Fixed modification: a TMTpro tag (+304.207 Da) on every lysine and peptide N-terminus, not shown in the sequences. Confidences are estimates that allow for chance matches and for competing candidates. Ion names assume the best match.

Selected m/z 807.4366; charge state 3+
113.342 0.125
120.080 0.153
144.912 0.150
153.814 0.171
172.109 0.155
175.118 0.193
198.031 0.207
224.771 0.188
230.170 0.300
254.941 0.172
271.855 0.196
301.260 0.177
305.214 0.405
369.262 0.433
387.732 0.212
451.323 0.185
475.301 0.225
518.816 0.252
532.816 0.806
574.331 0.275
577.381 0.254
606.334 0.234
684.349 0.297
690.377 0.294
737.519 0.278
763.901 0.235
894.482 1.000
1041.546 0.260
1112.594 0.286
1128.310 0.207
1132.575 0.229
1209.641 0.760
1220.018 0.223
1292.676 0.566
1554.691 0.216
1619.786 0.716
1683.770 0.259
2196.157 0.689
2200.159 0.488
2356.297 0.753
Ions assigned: 175.12 is y1 +R | 684.35 is y6 | 894.48 is y8 +PL | 1041.55 is y9 +F | 1112.59 is y10 +A | 1209.64 is y11 +P | 1683.77 is y15 | 737.52 is b1 +K | 369.26 is b1++ | 475.30 is b3++ +PD | 532.82 is b4++ +D | 606.33 is b5++ +M(+15.99) | 690.38 is b7++ +PA | 763.90 is b8++ +F | 1292.68 is y12-CH4SO | 1619.79 is y15-CH4SO | 120.08 is F immonium | 305.21 is tag ion
Best candidate: KPDDM(+15.99)PAFPLFSAFGR
Estimated confidence: very high
Formula: C100[13C]14H172N22[15N]4O29S | Theoretical neutral mass: 2419.2855 Da | Precursor error: +1.0 ppm | Share of listed intensity explained: 56% | Measured neutral mass: 2419.288 Da | Order not shown by the fragments: P2-D3, P9-L10, F11-G15

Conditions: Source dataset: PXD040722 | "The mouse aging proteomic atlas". Material from Mus musculus was analysed. The sample: strain: C57BL/6J; genotype: wild type; mixed in run: ages 6, 15, 24 and 30 months. The protein sample was treated with trypsin for digestion. Run on Orbitrap Fusion Lumos.